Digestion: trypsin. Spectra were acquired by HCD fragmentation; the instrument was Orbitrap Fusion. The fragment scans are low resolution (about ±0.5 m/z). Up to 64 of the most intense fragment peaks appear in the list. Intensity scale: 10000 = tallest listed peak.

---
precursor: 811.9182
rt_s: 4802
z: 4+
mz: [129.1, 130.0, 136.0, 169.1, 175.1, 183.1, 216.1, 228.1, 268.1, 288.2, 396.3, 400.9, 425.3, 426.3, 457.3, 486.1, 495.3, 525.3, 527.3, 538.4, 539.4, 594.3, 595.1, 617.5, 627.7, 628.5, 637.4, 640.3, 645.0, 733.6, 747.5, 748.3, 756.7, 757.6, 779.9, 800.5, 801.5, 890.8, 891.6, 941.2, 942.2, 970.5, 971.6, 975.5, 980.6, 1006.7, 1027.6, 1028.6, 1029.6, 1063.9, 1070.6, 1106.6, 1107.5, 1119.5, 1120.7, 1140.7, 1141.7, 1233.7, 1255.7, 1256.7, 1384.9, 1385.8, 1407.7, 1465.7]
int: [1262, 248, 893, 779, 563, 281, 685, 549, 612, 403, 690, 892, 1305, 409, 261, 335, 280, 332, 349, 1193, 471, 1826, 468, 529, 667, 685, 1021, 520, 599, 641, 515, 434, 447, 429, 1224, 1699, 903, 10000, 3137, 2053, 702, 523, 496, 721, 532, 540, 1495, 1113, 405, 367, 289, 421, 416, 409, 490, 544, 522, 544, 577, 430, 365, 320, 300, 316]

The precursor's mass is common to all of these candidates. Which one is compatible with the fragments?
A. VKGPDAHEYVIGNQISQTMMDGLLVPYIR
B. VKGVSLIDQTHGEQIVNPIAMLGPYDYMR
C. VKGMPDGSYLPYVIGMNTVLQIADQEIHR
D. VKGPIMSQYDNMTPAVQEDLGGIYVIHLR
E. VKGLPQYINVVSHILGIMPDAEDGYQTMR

(D)
In terms of matched b and y ions, the counts are 5 for A, 7 for B, 7 for C, 31 for D and 7 for E.

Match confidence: 99%
Fragment ions: imm Y = 136.0 | y1 = 175.1 | b2 = 228.1 | b3-NH3 = 268.1 | y2 = 288.2 | y6++ = 400.9 | y3 = 425.3 | y3 iso1 = 426.3 | y7++ = 457.3 | b5 = 495.3 | y4 = 538.4 | y4 iso1 = 539.4 | y16+++ = 594.3 | y11++ = 628.5 | y5 = 637.4 | y6 = 800.5 | y6 iso1 = 801.5 | y16++ = 890.8 | y17++ = 941.2 | y8 = 970.5 | y9 = 1027.6 | y9 iso1 = 1028.6 | b10 = 1119.5 | y10 = 1140.7 | b11 = 1233.7 | y11 = 1255.7 | y11 iso1 = 1256.7 | y12 = 1384.9 | y12 iso1 = 1385.8 | b13 = 1465.7